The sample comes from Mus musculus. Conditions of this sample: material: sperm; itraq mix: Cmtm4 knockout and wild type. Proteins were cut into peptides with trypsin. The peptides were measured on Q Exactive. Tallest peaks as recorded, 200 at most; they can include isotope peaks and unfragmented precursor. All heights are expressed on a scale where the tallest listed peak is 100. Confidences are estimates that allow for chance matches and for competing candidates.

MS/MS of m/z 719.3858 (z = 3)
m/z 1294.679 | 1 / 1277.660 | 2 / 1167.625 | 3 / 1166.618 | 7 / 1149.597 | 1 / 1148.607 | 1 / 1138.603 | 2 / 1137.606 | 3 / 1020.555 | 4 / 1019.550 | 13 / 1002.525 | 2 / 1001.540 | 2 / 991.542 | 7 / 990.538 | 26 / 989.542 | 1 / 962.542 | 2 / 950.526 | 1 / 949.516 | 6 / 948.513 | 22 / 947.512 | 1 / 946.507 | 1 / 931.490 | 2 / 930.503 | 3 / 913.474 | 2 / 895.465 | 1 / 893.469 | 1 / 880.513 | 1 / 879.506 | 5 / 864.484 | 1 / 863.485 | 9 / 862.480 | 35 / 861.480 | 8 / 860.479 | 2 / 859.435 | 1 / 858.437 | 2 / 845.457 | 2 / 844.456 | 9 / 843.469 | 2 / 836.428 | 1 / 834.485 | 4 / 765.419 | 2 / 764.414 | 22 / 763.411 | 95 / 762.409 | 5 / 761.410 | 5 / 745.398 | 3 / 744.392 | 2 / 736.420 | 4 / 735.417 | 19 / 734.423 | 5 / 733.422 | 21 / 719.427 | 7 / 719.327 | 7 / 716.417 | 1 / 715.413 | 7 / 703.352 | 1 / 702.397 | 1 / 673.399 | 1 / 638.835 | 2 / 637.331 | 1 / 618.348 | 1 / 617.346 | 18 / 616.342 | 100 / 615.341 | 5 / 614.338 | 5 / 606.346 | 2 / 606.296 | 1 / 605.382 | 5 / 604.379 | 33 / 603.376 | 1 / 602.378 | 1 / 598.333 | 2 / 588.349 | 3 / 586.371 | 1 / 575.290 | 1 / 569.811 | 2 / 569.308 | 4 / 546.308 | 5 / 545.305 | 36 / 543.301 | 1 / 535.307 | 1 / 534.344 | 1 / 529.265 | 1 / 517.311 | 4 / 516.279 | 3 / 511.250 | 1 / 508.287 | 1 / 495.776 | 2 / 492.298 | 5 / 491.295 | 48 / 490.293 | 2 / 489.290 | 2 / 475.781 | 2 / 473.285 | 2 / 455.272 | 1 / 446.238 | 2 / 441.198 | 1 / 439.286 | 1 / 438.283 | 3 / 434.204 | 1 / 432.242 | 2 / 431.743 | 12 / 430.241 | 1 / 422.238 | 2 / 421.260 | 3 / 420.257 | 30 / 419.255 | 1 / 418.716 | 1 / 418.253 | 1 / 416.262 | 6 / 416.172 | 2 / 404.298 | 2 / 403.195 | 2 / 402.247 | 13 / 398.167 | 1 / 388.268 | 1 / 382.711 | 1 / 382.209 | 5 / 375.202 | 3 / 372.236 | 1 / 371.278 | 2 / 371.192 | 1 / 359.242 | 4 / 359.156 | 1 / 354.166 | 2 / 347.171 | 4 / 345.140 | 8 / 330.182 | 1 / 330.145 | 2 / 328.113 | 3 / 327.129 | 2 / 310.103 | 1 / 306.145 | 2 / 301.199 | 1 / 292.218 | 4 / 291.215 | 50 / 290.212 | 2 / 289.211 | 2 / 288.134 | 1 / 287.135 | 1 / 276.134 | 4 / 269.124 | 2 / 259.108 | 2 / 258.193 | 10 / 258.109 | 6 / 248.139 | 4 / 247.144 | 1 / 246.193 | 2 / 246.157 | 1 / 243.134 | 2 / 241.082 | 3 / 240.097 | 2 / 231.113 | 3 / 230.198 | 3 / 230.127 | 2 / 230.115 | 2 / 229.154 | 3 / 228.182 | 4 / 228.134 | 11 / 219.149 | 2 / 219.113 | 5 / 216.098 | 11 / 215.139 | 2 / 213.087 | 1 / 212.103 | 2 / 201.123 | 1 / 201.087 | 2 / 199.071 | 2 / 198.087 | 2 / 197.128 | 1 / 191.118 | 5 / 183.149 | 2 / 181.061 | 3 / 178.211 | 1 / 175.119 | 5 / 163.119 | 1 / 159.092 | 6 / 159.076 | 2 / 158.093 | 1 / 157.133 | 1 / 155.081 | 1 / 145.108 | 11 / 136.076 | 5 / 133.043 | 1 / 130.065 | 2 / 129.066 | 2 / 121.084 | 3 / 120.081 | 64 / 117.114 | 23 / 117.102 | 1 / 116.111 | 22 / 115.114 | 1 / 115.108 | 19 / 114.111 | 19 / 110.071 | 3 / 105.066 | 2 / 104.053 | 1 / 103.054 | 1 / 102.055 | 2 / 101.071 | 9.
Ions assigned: 101.071 Imm-Q; 102.055 Imm-E; 114.111 tag reporter; 115.108 tag reporter; 115.114 tag reporter; 116.111 tag reporter; 117.102 tag reporter; 117.114 tag reporter; 120.081 Imm-F; 121.084 Imm-F 13C; 145.108 tag ion; 159.076 int(TG); 191.118 int(AF-CO); 198.087 int(SQ-H2O); 201.087 int(EA); 215.139 int(EL-CO); 216.098 int(SQ); 219.113 int(AF); 219.149 int(FV-CO); 228.134 int(VQ); 230.115 int(QE-CO); 230.198 a1; 240.097 int(QE-H2O); 243.134 int(EL); 247.144 int(FV); 248.139 int(QF-CO); 258.109 int(QE); 258.193 b1; 269.124 int(ASQ-H2O); 276.134 int(QF); 287.135 int(ASQ); 288.134 int(FAS-H2O); 291.215 y1; 292.218 y1 13C; 306.145 int(FAS); 327.129 int(SQE-H2O); 345.140 int(SQE); 347.171 int(QFA); 359.156 int(TGEA); 359.242 b2; 371.192 int(QEL); 375.202 int(FVQ); 388.268 a3; 402.247 y2-H2O; 416.262 b3; 420.257 y2; 421.260 y2 13C; 422.238 y6-H2O^2; 434.204 int(QFAS); 446.238 int(AFVQ); 473.285 y3-H2O; 491.295 y3; 492.298 y3 13C; 517.311 a4; 545.305 b4; 546.308 b4 13C; 586.371 y4-H2O; 588.349 a5; 598.333 b5-H2O; 604.379 y4; 605.382 y4 13C; 616.342 b5; 617.346 b5 13C; 618.348 b5 13C2; 638.835 y10-H2O^2; 715.413 y5-H2O; 716.417 y5-H2O 13C; 733.422 y5; 734.423 y5 13C; 735.417 a6; 736.420 a6 13C; 745.398 b6-H2O; 763.411 b6; 764.414 b6 13C; 765.419 b6 13C2; 834.485 a7; 843.469 y6-H2O; 861.480 y6; 862.480 b7; 863.485 b7 13C; 864.484 b7 13C2; 930.503 y7-H2O; 931.490 y7-NH3; 948.513 y7; 949.516 y7 13C; 950.526 y7 13C2; 962.542 a8; 990.538 b8; 991.542 b8 13C; 1001.540 y8-H2O; 1002.525 y8-NH3; 1019.550 y8; 1020.555 y8 13C; 1137.606 b9; 1138.603 b9 13C; 1148.607 y9-H2O; 1166.618 y9; 1167.625 y9 13C; 1277.660 b11-H2O; 1294.679 y10
Match: (itraq4)-ITGEAFVQFASQELAEK(itraq4) (secure, 99%)
Modifications: an iTRAQ 4-plex tag on the N-terminus and an iTRAQ 4-plex tag on K17
Mass error: -2.3 ppm
Matched intensity: 82%
Cleavages seen: 16 of 16
Protein match: Heterogeneous nuclear ribonucleoprotein F (Hnrnpf, Q9Z2X1)
Precursor neutral mass: 2155.136 Da
Order not shown by the fragments: none